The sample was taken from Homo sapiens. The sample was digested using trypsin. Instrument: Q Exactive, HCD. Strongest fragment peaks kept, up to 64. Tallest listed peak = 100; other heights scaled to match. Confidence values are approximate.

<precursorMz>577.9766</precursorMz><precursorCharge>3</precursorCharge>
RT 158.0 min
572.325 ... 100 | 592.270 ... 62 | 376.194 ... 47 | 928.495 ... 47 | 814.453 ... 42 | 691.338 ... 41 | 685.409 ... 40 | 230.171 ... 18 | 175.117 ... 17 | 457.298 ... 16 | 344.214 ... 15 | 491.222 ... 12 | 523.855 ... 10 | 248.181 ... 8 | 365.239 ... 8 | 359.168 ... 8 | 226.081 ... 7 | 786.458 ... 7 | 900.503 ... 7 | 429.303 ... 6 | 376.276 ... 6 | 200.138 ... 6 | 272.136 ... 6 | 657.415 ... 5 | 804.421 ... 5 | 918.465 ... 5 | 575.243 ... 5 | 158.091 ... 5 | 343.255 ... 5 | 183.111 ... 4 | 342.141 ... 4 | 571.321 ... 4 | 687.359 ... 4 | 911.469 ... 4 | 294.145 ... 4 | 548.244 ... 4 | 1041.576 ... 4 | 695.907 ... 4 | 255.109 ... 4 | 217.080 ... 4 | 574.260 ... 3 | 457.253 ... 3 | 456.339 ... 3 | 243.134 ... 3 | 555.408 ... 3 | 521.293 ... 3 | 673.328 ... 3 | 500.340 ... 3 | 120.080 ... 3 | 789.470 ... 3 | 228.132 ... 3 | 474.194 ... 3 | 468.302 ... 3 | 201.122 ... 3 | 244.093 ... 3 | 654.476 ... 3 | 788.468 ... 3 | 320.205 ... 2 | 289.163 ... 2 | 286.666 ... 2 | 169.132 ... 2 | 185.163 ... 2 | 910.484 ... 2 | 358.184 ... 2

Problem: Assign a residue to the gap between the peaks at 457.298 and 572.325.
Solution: The gap comes to 115.027. The residue that fits is aspartate (D), residue mass 115.027.

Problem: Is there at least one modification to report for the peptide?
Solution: Yes, it carries a TMT 6/10/11-plex tag on the N-terminus.

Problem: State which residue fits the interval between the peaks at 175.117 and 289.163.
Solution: The residue matching the gap of 114.046 is asparagine (N), residue mass 114.043.

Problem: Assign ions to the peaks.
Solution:
y1-NH3: 158.091
y1: 175.117
VT-H2O internal: 183.111
NL-CO internal: 200.138
VT internal: 201.122
TD internal: 217.080
EN-H2O internal: 226.081
NL internal: 228.132
tag ion: 230.171
LE internal: 243.134
EN internal: 244.093
y2-NH3: 272.136
y2: 289.163
b1: 344.214
y3-H2O: 358.184
y3-NH3: 359.168
y3: 376.194
a2: 429.303
b2: 457.298
y4-NH3: 474.194
y4: 491.222
b3: 572.325
y5-H2O: 574.260
y5-NH3: 575.243
y5: 592.270
a4: 657.415
y6-H2O: 673.328
b4: 685.409
y6: 691.338
a5: 786.458
y7: 804.421
b5: 814.453
a6: 900.503
b6-H2O: 910.484
b6-NH3: 911.469
y8: 918.465
b6: 928.495
b7: 1041.576

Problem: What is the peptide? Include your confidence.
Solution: (tmt)-NLDLENLVTDSNR
How sure: 0.99

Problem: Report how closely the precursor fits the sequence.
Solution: Theoretical m/z 577.9740; mass error +4.5 ppm.